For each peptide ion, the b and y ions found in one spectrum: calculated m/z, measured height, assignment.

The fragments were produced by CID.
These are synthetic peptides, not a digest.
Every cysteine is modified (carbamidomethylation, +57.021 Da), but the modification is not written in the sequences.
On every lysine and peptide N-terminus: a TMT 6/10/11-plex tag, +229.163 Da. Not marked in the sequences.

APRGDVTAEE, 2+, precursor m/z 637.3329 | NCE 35
277.1030;3(y2) 301.2073;7(b1) 348.1401;2(y3) 363.7084;49(b5^2+) 413.2426;6(b6^2+)
438.7065;2(y8^2+) 449.1878;5(y4) 463.7665;11(b7^2+) 487.2329;2(y9^2+) 499.2850;27(b8^2+)
548.2562;8(y5) 554.3612;8(b3) 563.8063;100(b9^2+) 663.2832;2(y6) 726.4096;10(b5)
825.4780;4(b6) 876.4058;4(y8) 926.5257;3(b7) 973.4585;12(y9) 997.5628;7(b8)
1126.6053;2(b9)

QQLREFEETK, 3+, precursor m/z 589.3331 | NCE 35
358.2288;22(b1) 376.2757;41(y1) 378.2399;38(b4^2+) 442.7612;25(b5^2+) 477.3234;94(y2)
486.2874;38(b2) 516.2954;16(b6^2+) 580.8167;66(b7^2+) 584.3140;3(y7^2+) 599.3714;25(b3)
606.3660;72(y3) 640.8560;16(y8^2+) 645.3380;91(b8^2+) 695.8618;22(b9^2+) 704.8853;100(y9^2+)
735.4086;38(y4) 882.4770;31(y5) 884.5151;3(b5) 1011.5196;16(y6) 1160.6261;6(b7)

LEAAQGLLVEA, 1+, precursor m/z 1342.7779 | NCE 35
472.2969;8(b2) 543.3340;8(b3) 614.3711;12(b4) 742.4297;23(b5) 799.4511;26(b6)
800.4512;1(y8) 912.5352;64(b7) 1025.6193;92(b8) 1124.6876;100(b9) 1253.7302;64(b10)